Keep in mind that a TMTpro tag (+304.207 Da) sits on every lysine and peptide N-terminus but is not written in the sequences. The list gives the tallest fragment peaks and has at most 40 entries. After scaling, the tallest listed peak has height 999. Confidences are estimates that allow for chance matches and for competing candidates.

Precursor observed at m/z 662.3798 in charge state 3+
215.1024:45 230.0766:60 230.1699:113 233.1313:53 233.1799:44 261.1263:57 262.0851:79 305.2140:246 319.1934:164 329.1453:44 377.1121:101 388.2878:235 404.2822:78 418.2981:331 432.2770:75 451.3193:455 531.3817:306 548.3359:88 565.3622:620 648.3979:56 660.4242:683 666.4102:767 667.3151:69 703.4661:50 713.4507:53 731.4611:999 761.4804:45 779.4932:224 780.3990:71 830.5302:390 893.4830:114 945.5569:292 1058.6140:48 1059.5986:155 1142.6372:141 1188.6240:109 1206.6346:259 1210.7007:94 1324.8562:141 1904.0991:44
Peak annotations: 215.1024 (int VD); 230.0766 (int DN); 233.1313 (int M(+15.99)L-CO); 261.1263 (int M(+15.99)L); 262.0851 (int NM(+15.99)); 305.2140 (cleaved tag); 329.1453 (int VDN); 377.1121 (int DNM(+15.99)); 418.2981 (b1); 451.3193 (y1); 531.3817 (b2); 548.3359 (y2-NH3); 565.3622 (y2); 648.3979 (y3-H2O); 660.4242 (b3); 666.4102 (y3); 703.4661 (a4); 713.4507 (b4-H2O); 731.4611 (b4); 761.4804 (y4-H2O); 779.4932 (y4); 830.5302 (b5); 945.5569 (b6); 1059.5986 (b7); 1142.6372 (b8-CH4SO); 1188.6240 (b8-H2O); 1206.6346 (b8)
Likeliest peptide: LIEAVDNM(+15.99)LTNK
P(correct): 0.99
Elemental formula: C74[13C]14H151N17[15N]4O27S
Monoisotopic mass: 1984.1160 Da
Error: +0.8 ppm
Intensity explained: 84%
Bonds covered: 11 of 11
Protein match: EH domain-containing protein 4 (Ehd4, Q9EQP2)
Position in protein: 381-392
Order not fixed by the main ion series: none

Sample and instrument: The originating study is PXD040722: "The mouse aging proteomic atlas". Derived from Mus musculus. Conditions of this sample: strain: C57BL/6J; genotype: wild type; mixed in run: ages 6, 15, 24 and 30 months. Cleaved with trypsin. The mass spectrometer used for acquisition was Orbitrap Fusion Lumos.